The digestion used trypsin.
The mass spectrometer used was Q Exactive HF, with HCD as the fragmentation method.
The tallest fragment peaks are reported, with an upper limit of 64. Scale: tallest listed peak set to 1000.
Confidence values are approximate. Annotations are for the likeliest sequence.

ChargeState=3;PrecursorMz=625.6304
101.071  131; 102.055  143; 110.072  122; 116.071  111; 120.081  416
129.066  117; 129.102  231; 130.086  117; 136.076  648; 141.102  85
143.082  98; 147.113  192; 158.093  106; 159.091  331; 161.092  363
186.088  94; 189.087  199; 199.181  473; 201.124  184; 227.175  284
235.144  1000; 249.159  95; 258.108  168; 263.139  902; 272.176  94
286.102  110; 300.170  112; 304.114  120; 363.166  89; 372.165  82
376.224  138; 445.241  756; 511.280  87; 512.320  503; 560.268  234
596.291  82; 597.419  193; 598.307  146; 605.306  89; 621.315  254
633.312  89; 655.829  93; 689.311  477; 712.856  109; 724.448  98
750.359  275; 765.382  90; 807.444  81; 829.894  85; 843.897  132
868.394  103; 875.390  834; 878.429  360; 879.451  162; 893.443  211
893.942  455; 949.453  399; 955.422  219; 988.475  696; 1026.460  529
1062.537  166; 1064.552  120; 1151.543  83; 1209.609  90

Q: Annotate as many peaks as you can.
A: {"y1": 147.113, "y6": 621.315, "y7": 750.359, "y9": 949.453, "y10": 1062.537, "y11": 1209.609, "y11²⁺": 605.306, "y12²⁺": 655.829, "y13²⁺": 712.856, "y15²⁺": 843.897, "b2": 189.087, "b3": 304.114, "y1-H2O": 129.102, "y1-NH3": 130.086, "b3-H2O": 286.102, "a2": 161.092, "internal FNT": 363.166, "imm(Q)": 101.071, "imm(E)": 102.055, "imm(F)": 120.081}

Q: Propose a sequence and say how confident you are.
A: TSDFNTFLAQEGCTRGK [high]

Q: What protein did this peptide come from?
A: Cysteine and histidine-rich domain-containing protein 1 (Chordc1, Q9D1P4), residues 199 to 215.

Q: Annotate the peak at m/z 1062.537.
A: Ion: y10. m/z: 1062.537. Corresponds to the last 10 residues (LAQEGCTRGK), charge 1+.